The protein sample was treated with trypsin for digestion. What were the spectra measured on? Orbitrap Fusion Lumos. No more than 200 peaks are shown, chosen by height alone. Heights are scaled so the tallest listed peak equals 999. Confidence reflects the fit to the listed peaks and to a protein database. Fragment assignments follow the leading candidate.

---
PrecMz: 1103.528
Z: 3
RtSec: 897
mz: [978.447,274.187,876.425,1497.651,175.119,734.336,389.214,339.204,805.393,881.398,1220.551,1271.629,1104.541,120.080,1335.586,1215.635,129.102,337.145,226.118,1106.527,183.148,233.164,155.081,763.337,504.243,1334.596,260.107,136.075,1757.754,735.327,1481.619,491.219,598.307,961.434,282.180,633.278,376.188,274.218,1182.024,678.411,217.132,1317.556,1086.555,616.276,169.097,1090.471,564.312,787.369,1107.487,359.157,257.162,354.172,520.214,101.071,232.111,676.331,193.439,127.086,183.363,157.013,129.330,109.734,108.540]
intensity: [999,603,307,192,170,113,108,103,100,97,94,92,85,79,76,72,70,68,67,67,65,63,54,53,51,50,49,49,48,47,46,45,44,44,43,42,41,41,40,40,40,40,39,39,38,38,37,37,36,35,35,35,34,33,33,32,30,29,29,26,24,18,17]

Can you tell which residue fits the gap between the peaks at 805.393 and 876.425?
The separation is 71.032, consistent with alanine (A) at residue mass 71.037.

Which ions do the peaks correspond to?
175.119: y1 +R
274.187: y2 +V
389.214: y3 +D
504.243: y4 +D
633.278: y5 +E
734.336: y6 +T
881.398: y7 +F
978.447: y8 +P
1106.527: y9 +Q
1220.551: y10 +N
1334.596: y11 +N
1497.651: y12 +Y
376.188: b3 +IFD
491.219: b4 +D
805.393: b6 +KW
876.425: b7 +A
1086.555: b9 +PL
1271.629: b11 +QG
257.162: y2-NH3
359.157: y6-NH3++
961.434: y8-NH3
1317.556: y11-NH3
787.369: b6-H2O
676.331: b12-NH3++
233.164: a2
127.086: internal GP-CO
155.081: internal GP
169.097: internal AP
226.118: internal QP
232.111: internal C[+57.0215]V-CO
260.107: internal C[+57.0215]V
282.180: internal APL
339.204: internal PLQ
520.214: internal YNNQ
564.312: internal PLQGPA
101.071: imm(Q)
120.080: imm(F)
136.075: imm(Y)

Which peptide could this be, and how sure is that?
IFDDKWAPLQGPALC[+57.0215]VYNNQPFTEDDVR (confidence 0.99)

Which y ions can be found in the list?
y1, y2, y3, y4, y5, y6, y7, y8, y9, y10, y11 and y12.

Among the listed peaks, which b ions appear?
b3, b4, b6, b7, b9 and b11.